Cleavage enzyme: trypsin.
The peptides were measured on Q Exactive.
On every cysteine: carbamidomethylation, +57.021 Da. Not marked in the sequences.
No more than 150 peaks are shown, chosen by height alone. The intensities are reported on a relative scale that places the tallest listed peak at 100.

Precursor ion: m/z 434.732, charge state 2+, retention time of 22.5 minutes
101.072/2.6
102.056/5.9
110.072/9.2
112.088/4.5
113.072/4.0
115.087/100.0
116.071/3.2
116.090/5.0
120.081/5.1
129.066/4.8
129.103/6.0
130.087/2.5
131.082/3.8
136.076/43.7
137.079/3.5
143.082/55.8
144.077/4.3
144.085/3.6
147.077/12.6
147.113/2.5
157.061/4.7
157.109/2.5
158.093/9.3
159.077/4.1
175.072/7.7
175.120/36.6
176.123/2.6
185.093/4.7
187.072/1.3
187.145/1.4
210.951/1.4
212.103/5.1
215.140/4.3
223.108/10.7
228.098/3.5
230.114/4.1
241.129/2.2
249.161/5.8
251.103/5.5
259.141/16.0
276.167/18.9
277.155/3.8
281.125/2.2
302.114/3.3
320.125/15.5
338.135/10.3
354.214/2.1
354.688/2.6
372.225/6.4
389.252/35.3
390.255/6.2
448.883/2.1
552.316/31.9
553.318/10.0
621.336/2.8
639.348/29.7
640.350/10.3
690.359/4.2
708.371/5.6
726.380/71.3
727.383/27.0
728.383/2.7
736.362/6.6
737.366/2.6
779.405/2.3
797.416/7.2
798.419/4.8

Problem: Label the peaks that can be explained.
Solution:
175.120,y1 +R
276.167,y2 +T
389.252,y3 +L
552.316,y4 +Y
639.348,y5 +S
726.380,y6 +S
797.416,y7 +A
143.082,b2 +AA
230.114,b3 +S
157.109,y1-H2O
158.093,y1-NH3
259.141,y2-NH3
372.225,y3-NH3
621.336,y5-H2O
708.371,y6-H2O
354.688,y6-H2O^2+
779.405,y7-H2O
212.103,b3-H2O
115.087,a2
131.082,int. AS-CO
147.077,int. SS-CO
157.061,int. SS-H2O
159.077,int. AS
175.072,int. SS
187.145,int. LT-CO
215.140,int. LT
223.108,int. SY-CO
249.161,int. YL-CO
251.103,int. SY
277.155,int. YL
320.125,int. SSY-H2O
338.135,int. SSY
112.088,immonium R-NH3
136.076,immonium Y
116.090,a2 M+1
137.079,immonium Y M+1
144.085,b2 M+1
176.123,y1 M+1
390.255,y3 M+1
553.318,y4 M+1
640.350,y5 M+1
727.383,y6 M+1
728.383,y6 M+2
798.419,y7 M+1

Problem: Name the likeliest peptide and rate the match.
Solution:
1. AASSYLTR: 99%

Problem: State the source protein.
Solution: Immmunoglobulin lambda light chain variable region (IGL, A0A0A1E6N5), residues 198 to 205; the same sequence is also encoded elsewhere (other genes: 10).

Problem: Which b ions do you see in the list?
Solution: b2 and b3.

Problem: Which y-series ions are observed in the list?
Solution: y1, y2, y3, y4, y5, y6 and y7.